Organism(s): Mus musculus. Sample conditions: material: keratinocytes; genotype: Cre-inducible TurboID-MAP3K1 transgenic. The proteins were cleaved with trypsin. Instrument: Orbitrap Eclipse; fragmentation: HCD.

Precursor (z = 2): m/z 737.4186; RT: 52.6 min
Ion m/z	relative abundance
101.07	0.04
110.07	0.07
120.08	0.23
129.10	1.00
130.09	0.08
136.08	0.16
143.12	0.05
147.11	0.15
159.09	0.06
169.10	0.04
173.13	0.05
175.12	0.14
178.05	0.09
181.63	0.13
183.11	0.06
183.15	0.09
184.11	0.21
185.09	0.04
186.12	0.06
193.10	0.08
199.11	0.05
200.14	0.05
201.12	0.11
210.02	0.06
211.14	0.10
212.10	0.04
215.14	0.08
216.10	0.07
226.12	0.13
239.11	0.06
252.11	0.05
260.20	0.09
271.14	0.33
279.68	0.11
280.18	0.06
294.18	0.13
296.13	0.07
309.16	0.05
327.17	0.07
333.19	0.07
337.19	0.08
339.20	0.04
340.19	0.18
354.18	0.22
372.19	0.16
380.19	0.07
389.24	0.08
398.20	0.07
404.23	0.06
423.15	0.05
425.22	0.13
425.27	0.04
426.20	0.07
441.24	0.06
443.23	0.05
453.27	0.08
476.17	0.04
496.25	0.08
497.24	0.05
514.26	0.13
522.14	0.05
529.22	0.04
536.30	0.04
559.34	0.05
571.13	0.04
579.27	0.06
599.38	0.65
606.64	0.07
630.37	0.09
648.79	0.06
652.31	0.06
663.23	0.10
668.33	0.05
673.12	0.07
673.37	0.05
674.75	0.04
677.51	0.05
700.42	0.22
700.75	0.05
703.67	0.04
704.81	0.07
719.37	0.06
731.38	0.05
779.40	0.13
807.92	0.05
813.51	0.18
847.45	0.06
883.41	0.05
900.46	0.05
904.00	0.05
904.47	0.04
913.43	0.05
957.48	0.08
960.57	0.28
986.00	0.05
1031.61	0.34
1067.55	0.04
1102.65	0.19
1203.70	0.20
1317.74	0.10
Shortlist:
#1 [Carbamidomethyl]-VNTAAFLTPLELK (confidence 85%)
Mods: carbamidomethylation on the N-terminus; Intensity explained: 54%; Order taken from the database: P9-L10
Fragment ions: 147.11 is y1 | 260.20 is y2 | 389.24 is y3 | 599.38 is y5 | 700.42 is y6 | 813.51 is y7 | 960.57 is y8 | 1031.61 is y9 | 1102.65 is y10 | 1203.70 is y11 | 1317.74 is y12 | 271.14 is b2 | 372.19 is b3 | 443.23 is b4 | 514.26 is b5 | 130.09 is y1-NH3 | 354.18 is b3-H2O | 425.22 is b4-H2O | 426.20 is b4-NH3 | 496.25 is b5-H2O | 129.10 is a1 | 183.15 is PL-CO internal | 199.11 is TP internal | 211.14 is PL internal | 215.14 is LT internal | 216.10 is NT internal | 340.19 is PLE internal | 425.27 is LTPL internal | 453.27 is PLEL internal | 120.08 is imm(F)